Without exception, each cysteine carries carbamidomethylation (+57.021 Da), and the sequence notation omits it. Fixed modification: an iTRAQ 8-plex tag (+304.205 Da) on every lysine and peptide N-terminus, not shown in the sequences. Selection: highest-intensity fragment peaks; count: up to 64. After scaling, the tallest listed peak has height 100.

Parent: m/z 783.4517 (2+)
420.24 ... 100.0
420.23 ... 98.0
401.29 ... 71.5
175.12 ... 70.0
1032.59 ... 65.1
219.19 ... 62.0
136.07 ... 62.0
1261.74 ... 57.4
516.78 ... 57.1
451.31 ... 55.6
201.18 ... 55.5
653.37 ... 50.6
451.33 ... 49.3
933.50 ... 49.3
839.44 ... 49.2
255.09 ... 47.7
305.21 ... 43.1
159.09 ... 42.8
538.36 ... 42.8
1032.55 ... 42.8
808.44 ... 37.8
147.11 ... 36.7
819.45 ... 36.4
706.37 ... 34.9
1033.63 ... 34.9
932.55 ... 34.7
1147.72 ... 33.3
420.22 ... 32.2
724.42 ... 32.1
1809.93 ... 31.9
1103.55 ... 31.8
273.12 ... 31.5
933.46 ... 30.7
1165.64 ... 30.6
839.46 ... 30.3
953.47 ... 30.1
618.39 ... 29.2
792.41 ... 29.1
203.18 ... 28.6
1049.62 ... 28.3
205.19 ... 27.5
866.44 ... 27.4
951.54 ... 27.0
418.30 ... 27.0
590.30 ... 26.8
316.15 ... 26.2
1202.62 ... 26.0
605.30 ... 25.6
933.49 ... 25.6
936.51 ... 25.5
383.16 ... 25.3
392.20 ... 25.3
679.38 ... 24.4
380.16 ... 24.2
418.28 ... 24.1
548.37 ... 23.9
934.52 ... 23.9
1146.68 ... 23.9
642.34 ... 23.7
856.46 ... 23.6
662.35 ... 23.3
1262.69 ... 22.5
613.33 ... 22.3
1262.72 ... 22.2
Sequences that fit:
* DITLGFVDLLR (confident, 99%)
Molecular formula: C65[13C]7H120N17[15N]O20; Calculated monoisotopic mass: 1564.9131 Da; Bond coverage: 5 of 10; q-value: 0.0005; Neutral mass: 1564.889 Da
Marked peaks: 175.12 (y1), 401.29 (y3), 932.55 (y8), 1146.68 (y10), 420.24 (b1), 951.54 (b6), 1165.64 (b8), 1032.59 (b7-H2O), 305.21 (intact tag)

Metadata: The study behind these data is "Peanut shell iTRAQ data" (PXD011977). Sample source (organism): Arachis hypogaea. Recorded for this sample: run type: fraction series; material: shell; extract: high-pH reversed-phase peptide fraction; itraq channels: mixed treatment conditions. The sample was digested using trypsin. The data come from TripleTOF 5600.